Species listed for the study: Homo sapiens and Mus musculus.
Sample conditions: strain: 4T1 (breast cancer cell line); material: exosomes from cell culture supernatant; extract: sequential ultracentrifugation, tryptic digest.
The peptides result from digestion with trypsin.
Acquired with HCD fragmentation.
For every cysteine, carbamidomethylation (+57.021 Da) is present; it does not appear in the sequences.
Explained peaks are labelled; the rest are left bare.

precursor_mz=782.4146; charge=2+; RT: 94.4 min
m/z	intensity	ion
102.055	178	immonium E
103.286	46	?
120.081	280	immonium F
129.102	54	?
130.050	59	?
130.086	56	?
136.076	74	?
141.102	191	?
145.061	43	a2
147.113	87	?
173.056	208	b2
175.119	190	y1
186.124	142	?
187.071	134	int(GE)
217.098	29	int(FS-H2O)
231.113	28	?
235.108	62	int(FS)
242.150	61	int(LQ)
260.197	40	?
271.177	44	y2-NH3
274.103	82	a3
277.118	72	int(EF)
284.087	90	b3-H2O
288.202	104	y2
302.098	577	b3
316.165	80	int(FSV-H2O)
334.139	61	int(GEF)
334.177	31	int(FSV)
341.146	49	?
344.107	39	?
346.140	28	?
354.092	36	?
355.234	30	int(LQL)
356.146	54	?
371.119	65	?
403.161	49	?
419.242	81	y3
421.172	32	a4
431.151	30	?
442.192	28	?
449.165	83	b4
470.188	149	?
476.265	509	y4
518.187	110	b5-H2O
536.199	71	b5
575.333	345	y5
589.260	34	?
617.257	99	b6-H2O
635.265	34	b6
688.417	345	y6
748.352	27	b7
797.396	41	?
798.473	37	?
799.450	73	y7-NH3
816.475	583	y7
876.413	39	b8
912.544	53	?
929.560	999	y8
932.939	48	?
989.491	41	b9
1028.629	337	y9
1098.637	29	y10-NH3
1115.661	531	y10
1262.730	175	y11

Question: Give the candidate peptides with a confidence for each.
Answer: DGEFSVLQLVGMLR
How sure: 99%

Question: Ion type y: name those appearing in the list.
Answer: y1, y2, y3, y4, y5, y6, y7, y8, y9, y10 and y11.

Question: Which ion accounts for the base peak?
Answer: mz=929.560; ion=y8; description=the last 8 residues (LQLVGMLR), charge 1+

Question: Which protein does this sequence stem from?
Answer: Ephrin type-A receptor 2 (EPHA2, P29317, Homo sapiens), residues 708 to 721 (shared; other genes: 1).

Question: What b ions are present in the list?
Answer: b2, b3, b4, b5, b6, b7, b8 and b9.